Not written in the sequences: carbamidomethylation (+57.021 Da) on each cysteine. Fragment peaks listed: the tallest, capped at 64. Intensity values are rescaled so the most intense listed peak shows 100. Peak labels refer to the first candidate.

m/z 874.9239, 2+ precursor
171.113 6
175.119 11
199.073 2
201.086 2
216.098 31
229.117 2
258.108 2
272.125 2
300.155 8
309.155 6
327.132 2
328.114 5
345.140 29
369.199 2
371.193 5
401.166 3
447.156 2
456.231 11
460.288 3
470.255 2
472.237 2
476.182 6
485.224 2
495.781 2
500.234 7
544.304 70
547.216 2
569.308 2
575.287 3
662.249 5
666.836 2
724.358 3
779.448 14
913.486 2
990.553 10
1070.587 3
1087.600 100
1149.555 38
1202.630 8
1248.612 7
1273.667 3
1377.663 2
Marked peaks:
| m/z | ion |
|---|---|
| 175.119 | y1 |
| 369.199 | y3 |
| 456.231 | y4 |
| 779.448 | y7 |
| 990.553 | y9 |
| 495.781 | y9^2+ |
| 1087.600 | y10 |
| 544.304 | y10^2+ |
| 1202.630 | y11 |
| 1273.667 | y12 |
| 216.098 | b2 |
| 345.140 | b3 |
| 476.182 | b4 |
| 547.216 | b5 |
| 662.249 | b6 |
| 199.073 | b2-17 |
| 327.132 | b3-18 |
| 328.114 | b3-17 |
| 258.108 | internal QE |
| 309.155 | internal PPN |
| 447.156 | internal EMAD |
Sequence: SQEMADPPNPLLSGHR (99%)
Modified residues: none; Formula: C73H117N23O25S; Monoisotopic mass: 1747.8312 Da; Precursor mass error: +1.2 ppm; Intensity explained: 75%; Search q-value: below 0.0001; Observed mass: 1747.833 Da

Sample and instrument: The sample originates from Myxococcus xanthus DK 1622. Sample details: strain: DK1622 derivative. Protease: trypsin. Instrument = Q Exactive.